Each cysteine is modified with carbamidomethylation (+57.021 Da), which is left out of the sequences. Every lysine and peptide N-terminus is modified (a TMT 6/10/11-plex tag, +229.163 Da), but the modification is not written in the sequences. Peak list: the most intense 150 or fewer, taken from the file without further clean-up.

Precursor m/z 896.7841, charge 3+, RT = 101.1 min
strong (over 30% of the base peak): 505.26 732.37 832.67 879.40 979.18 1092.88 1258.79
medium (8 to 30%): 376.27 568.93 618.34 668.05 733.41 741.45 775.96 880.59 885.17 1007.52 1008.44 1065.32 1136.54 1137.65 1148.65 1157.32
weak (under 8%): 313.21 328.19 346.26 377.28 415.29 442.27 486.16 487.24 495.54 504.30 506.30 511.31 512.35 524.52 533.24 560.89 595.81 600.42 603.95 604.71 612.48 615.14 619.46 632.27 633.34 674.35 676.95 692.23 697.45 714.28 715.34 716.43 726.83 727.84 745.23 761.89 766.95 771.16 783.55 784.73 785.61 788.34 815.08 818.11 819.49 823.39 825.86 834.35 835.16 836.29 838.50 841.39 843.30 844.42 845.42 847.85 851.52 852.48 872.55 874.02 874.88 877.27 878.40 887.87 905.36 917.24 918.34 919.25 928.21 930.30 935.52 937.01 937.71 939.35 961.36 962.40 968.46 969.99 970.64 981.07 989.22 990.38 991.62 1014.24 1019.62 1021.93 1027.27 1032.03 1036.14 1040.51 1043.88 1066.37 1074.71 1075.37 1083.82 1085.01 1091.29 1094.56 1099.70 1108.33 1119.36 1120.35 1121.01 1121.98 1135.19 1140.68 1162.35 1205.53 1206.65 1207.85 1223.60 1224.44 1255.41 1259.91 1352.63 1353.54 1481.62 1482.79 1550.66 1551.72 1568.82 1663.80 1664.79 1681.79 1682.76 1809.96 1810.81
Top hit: LVS[Phospho]PETEASEESLQFNLEK (high, 95%)
PTMs: phosphorylation on S3
Calculated monoisotopic mass: 2687.3349 Da
Mass error: -1.6 ppm
Protein match: TP53-binding protein 1 (TP53BP1, Q12888)
Precursor neutral mass: 2687.330 Da
Stretches of unproven order: L1-V2, S3-E7, S12-L13
Marked peaks:
m/z 376.27: y1
m/z 505.26: y2
m/z 618.34: y3
m/z 732.37: y4
m/z 879.40: y5
m/z 1007.52: y6
m/z 442.27: b2
m/z 1065.32: b7
m/z 1136.54: b8
m/z 568.93: b8(2+)
m/z 1223.60: b9
m/z 1352.63: b10
m/z 676.95: b10(2+)
m/z 1481.62: b11
m/z 741.45: b11(2+)
m/z 1681.79: b13
m/z 841.39: b13(2+)
m/z 905.36: b14(2+)
m/z 979.18: b15(2+)
m/z 1092.88: b17(2+)
m/z 1157.32: b18(2+)
m/z 487.24: y2-H2O
m/z 715.34: y4-NH3
m/z 511.31: b3-H3PO4
m/z 1205.53: b9-H2O
m/z 668.05: b10-H2O(2+)
m/z 1550.66: b12-H2O
m/z 775.96: b12-H2O(2+)
m/z 832.67: b13-H2O(2+)
m/z 377.28: y1 M+1
m/z 506.30: y2 M+1
m/z 512.35: b3-H3PO4 M+1
m/z 619.46: y3 M+1
m/z 880.59: y5 M+1
m/z 1008.44: y6 M+1
m/z 1066.37: b7 M+1
m/z 1137.65: b8 M+1
m/z 1206.65: b9-H2O M+1
m/z 1224.44: b9 M+1
m/z 1353.54: b10 M+1
m/z 1482.79: b11 M+1
m/z 1551.72: b12-H2O M+1
m/z 1682.76: b13 M+1

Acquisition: Sample origin: Homo sapiens. Sample conditions: strain: HEK293T; material: cells; extract: phosphopeptide enrichment (Fe-NTA); fraction: 5. Protein cleavage by trypsin. Instrument = Orbitrap Fusion Lumos; fragmentation = CID. Expect fragment mass errors of up to 0.5 m/z.